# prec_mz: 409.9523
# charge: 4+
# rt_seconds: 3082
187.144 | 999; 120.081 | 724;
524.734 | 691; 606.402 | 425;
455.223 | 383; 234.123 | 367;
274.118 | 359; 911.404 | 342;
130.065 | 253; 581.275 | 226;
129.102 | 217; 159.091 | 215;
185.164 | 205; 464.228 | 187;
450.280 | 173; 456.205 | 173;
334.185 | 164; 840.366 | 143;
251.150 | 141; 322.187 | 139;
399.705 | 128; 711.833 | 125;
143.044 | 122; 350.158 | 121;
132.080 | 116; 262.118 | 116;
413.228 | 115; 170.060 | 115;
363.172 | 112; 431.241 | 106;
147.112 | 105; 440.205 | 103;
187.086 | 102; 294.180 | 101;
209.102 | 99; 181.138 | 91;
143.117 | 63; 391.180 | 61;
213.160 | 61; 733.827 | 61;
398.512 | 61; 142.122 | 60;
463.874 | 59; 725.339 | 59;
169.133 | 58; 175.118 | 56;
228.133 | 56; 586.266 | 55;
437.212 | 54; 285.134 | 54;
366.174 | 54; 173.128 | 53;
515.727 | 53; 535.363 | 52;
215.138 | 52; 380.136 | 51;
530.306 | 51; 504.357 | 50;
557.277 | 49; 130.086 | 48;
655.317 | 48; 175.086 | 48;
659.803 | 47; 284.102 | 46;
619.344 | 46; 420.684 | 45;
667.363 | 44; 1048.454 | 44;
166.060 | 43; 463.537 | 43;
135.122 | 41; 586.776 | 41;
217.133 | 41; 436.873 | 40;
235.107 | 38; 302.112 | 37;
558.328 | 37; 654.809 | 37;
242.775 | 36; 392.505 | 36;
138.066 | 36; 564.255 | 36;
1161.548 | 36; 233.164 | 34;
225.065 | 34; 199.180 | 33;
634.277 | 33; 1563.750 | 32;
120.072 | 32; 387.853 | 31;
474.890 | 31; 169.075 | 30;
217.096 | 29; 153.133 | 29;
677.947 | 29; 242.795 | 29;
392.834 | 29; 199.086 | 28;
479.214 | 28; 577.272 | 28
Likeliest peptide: TINFLHADC(cam)DKFR, 0.99
Mods: carbamidomethylation on C9
Formula: C72H109N21O21S
Mass error: -1.6 ppm
Intensity explained: 48%
Protein: Endoplasmic reticulum resident protein 44 (ERP44, Q9BS26)
Species: Homo sapiens
Measured neutral mass: 1635.780 Da
Stretches of unproven order: T1-I2, C9-D10
Assigned peaks:
F immonium 120.081
y1 175.118
a2 187.144
int HA 209.102
b2 215.138
y3-NH3++ 217.133
int IN 228.133
int NF-CO 234.123
int LH 251.150
int NF 262.118
y2 322.187
y8+++ 350.158
y5++ 363.172
y9+++ 387.853
y6++ 420.684
y10+++ 436.873
int LHAD 437.212
y3 450.280
y7++ 456.205
y11+++ 474.890
y8-H2O++ 515.727
y8++ 524.734
y9++ 581.275
y10++ 654.809
y11++ 711.833
y5 725.339
y6 840.366
y7 911.404
y8 1048.454
y9 1161.548

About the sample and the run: The sample originates from Homo sapiens. Spectra were acquired by HCD fragmentation.